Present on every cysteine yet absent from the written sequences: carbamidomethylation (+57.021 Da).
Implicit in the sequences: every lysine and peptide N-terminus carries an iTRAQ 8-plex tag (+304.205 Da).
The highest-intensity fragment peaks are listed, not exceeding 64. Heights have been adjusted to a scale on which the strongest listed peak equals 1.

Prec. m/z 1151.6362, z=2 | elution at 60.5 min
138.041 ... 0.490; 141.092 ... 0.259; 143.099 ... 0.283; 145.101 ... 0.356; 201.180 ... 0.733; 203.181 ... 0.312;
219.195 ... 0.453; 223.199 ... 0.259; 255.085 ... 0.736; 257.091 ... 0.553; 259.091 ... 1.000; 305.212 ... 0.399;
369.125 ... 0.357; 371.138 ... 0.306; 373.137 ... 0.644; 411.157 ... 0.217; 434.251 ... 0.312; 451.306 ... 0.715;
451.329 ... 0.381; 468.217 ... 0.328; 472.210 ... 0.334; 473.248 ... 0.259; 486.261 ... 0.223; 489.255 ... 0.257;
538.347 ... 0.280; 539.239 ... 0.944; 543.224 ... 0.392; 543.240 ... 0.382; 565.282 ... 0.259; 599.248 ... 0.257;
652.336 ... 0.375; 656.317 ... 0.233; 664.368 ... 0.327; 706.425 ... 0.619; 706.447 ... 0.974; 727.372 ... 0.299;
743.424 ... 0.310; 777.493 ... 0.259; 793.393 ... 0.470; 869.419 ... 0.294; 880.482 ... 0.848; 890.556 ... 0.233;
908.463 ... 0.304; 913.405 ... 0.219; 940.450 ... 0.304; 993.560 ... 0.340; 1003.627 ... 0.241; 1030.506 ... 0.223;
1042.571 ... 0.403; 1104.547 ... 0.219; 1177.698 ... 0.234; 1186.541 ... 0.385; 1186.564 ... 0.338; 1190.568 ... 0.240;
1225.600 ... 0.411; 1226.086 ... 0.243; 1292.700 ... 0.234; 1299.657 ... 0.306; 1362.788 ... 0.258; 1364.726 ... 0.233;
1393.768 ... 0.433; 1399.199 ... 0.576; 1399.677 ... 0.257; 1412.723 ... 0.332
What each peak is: [(538.35, "y(2) +SK"), (706.45, "y(4) +PA"), (890.56, "y(6) +LA"), (1003.63, "y(7) +L"), (1362.79, "y(10) +MDL"), (434.25, "b(1) +E"), (565.28, "b(2) +M"), (664.37, "b(3) +V"), (793.39, "b(4) +E"), (1186.54, "b(7) +FMD"), (1412.72, "b(9) +LL"), (305.21, "tag ion")]
Hits:
- EMVEFMDLLLAPASK - 99%
PTMs: only the fixed ones; Error: +0.2 ppm; Bond coverage: 10 of 14

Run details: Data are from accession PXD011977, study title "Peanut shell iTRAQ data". The sample was taken from Arachis hypogaea. Conditions of this sample: run type: fraction series; material: shell; extract: high-pH reversed-phase peptide fraction; itraq channels: mixed treatment conditions. The protease used was trypsin. MS/MS acquired on TripleTOF 5600.